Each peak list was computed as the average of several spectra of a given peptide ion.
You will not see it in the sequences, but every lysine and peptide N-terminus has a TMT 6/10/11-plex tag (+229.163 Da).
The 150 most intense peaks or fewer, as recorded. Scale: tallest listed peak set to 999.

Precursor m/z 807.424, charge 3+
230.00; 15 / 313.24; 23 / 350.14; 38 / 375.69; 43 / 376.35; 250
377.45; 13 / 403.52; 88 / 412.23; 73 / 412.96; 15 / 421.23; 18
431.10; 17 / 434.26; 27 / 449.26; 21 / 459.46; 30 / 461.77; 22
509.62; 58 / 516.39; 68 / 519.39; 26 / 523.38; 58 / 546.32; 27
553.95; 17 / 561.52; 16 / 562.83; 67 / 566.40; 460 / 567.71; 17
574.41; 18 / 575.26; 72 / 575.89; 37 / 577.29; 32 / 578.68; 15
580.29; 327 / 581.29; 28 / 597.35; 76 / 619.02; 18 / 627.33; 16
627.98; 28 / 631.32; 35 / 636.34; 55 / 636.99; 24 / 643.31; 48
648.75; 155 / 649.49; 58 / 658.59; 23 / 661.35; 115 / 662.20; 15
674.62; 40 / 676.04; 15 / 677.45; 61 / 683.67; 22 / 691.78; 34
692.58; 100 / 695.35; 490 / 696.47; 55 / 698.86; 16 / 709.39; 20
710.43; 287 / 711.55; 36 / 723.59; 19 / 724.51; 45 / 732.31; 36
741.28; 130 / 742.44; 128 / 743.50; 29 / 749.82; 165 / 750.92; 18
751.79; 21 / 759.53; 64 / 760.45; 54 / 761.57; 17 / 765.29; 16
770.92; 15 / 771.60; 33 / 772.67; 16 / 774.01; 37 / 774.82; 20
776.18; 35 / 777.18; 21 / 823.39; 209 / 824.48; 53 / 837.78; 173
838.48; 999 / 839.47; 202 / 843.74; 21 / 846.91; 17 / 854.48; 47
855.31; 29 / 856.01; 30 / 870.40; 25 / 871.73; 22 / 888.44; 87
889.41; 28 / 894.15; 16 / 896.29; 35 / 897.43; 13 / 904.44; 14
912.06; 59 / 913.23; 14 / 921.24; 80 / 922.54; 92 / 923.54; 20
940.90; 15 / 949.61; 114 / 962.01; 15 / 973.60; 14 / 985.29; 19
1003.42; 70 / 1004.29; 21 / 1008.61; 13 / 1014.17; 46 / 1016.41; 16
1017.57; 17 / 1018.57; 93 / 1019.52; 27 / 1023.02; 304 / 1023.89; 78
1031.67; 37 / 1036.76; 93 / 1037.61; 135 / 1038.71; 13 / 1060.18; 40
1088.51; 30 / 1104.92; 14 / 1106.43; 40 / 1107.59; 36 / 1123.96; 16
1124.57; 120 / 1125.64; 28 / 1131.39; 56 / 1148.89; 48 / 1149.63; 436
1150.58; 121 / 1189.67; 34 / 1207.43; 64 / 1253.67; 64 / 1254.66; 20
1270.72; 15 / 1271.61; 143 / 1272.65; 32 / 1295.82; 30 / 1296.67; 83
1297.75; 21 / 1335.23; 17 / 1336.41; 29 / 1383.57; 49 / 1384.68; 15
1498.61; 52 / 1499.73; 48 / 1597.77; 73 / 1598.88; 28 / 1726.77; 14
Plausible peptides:
* GFYIQPTIFSDVQDGM(ox)K | firm
Modified residues: oxidation on M16
Theoretical neutral mass: 2419.2499 Da
Cleavages seen: 14 of 16
Order taken from the database: G1-F2, P6-T7
Fragment ions: y1 = 376.35 | y1 iso1 = 377.45 | y5++ = 412.23 | b2 = 434.26 | y6++ = 461.77 | y2 = 523.38 | y8++ = 562.83 | b8-H2O++ = 566.40 | y3 = 580.29 | y3 iso1 = 581.29 | b3 = 597.35 | y9++ = 636.34 | b9++ = 648.75 | y4-H2O = 677.45 | b10++ = 692.58 | y4 = 695.35 | y4 iso1 = 696.47 | b4 = 710.43 | b4 iso1 = 711.55 | b11++ = 749.82 | y5 = 823.39 | y5 iso1 = 824.48 | b5 = 838.48 | b5 iso1 = 839.47 | y13++ = 856.01 | b14++ = 921.24 | y6 = 922.54 | y6 iso1 = 923.54 | b15++ = 949.61 | b7-H2O = 1018.57 | b16++ = 1023.02 | b7 = 1036.76 | y7 = 1037.61 | y7 iso1 = 1038.71 | y8 = 1124.57 | y8 iso1 = 1125.64 | b8 = 1149.63 | b8 iso1 = 1150.58 | y9-H2O = 1253.67 | y9-H2O iso1 = 1254.66 | y9 = 1271.61 | y9 iso1 = 1272.65 | b9 = 1296.67 | b9 iso1 = 1297.75 | b12 = 1597.77 | b12 iso1 = 1598.88

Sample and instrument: The biological material was derived from Zea mays. Note that fragmentation was by CID. Expect fragment mass errors of up to 0.5 m/z.